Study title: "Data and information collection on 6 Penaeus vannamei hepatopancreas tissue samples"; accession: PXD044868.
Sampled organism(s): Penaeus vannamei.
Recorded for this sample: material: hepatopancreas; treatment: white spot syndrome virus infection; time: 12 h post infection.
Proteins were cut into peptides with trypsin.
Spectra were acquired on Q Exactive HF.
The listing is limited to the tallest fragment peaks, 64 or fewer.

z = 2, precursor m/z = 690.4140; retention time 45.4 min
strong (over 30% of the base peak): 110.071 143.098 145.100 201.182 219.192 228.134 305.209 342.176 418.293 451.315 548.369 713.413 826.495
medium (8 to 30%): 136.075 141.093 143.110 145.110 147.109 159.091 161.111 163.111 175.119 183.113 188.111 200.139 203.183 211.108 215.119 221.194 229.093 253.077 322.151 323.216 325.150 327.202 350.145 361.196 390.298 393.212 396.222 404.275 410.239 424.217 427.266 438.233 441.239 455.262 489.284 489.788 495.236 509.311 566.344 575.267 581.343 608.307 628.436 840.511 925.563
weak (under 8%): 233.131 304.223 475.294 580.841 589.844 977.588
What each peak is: 451.315 y1 +K[iTRAQ8plex]; 566.344 y2 +D; 713.413 y3 +F; 826.495 y4 +L; 925.563 y5 +V; 228.134 b2 +LN; 342.176 b3 +N; 455.262 b4 +L; 211.108 b2-NH3; 325.150 b3-NH3; 438.233 b4-NH3; 200.139 a2; 427.266 a4; 327.202 int NLV
First choice: LNNLVLFDK[iTRAQ8plex]
Confidence: firm
Competing matches: none
Mods: an iTRAQ 8-plex tag on K9; Calculated mass: 1378.8127 Da; Error: +0.5 ppm; Cleavages seen: 7 of 8; Order not fixed by the main ion series: L1-N2